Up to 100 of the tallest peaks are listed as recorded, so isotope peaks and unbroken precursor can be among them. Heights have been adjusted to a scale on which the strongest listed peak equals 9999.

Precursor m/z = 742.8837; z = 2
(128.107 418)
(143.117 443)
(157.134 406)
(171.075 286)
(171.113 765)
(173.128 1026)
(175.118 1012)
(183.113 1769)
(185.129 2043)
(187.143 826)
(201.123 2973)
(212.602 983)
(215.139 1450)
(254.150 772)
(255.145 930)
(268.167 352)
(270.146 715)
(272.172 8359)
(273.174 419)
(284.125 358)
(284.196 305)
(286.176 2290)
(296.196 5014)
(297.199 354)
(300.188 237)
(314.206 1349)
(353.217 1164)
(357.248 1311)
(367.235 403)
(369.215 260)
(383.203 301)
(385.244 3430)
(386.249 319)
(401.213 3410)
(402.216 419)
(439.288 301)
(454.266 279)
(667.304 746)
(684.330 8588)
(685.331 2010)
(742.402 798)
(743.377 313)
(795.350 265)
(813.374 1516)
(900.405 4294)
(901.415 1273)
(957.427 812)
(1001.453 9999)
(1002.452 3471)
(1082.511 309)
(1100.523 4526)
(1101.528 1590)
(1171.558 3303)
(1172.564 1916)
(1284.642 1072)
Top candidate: VTIAVTSEPADEPR
Confidence: 99%
Other possibilities: none in contention
Modifications: none
Theoretical neutral mass: 1483.7518 Da
Precursor mass error: +0.7 ppm
Explained intensity: 92%
Bond coverage: 10 of 13
From protein: NAD(P) transhydrogenase subunit alpha part 1 (SAMN04488557_0613, A0A1I7MWR2)
Residues: 2-15
Precursor neutral mass: 1483.753 Da
Stretches of unproven order: V1-T2, P9-D11
Labelled peaks: 1001.45 [y9+], 684.33 [y6+], 272.17 [y2+], 296.20 [b3-H2O+], 1100.52 [y10+], 900.41 [y8+], 1002.45 [y9+ isotope], 385.24 [b4+], 401.21 [y3+], 1171.56 [y11+], 201.12 [b2+], 286.18 [int. TIA], 185.13 [int. IA], 685.33 [y6+ isotope], 1172.56 [y11+ isotope], 183.11 [b2-H2O+], 1101.53 [y10+ isotope], 813.37 [y7+], 215.14 [int. TI], 314.21 [b3+], 357.25 [a4+], 901.42 [y8+ isotope], 1284.64 [y12+], 173.13 [a2+], 175.12 [y1+], 255.15 [y2-NH3+], 187.14 [int. TI-CO], 171.11 [int. AV], 667.30 [y6-NH3+], 143.12 [int. AV-CO], 273.17 [y2+ isotope], 402.22 [y3+ isotope], 157.13 [int. IA-CO], 367.24 [b4-H2O+], 284.13 [int. PAD], 297.20 [b3-H2O+ isotope], 268.17 [int. TIA-H2O], 386.25 [b4+ isotope], 1082.51 [y10-H2O+], 284.20 [int. IAV], 383.20 [y3-H2O+]

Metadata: Material from Hyphomicrobium sp. MC8b was analysed. Proteolytic enzyme: trypsin. Mass spectrometer used: Q Exactive HF.